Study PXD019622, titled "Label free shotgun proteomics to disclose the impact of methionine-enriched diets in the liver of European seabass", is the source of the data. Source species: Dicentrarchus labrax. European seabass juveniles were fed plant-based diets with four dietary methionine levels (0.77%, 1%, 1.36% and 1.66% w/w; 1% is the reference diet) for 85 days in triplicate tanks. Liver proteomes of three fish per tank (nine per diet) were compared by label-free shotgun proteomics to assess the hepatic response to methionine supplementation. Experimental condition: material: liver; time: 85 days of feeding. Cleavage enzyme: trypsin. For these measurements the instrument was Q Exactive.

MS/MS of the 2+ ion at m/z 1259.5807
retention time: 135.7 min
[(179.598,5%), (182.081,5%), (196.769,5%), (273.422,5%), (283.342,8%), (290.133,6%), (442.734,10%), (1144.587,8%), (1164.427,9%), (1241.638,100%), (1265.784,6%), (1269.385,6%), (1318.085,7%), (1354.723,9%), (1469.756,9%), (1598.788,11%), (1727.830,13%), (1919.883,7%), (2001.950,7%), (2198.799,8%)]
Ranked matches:
1. WMEAC(cam)LEEDLPPTTELEEGLR, probability 90%
Mods: carbamidomethylation on C5
Molecular formula: C108H168N26O39S2
Explained intensity: 68%
Bonds covered: 6 of 20
Order not fixed by the main ion series: W1-L6, P12-R21
Interpreted peaks: 1241.638 y(11), 1727.830 y(15), 1598.788 y(14), 1164.427 b(9), 1354.723 y(12), 1469.756 y(13), 1144.587 y(10), 290.133 a(2)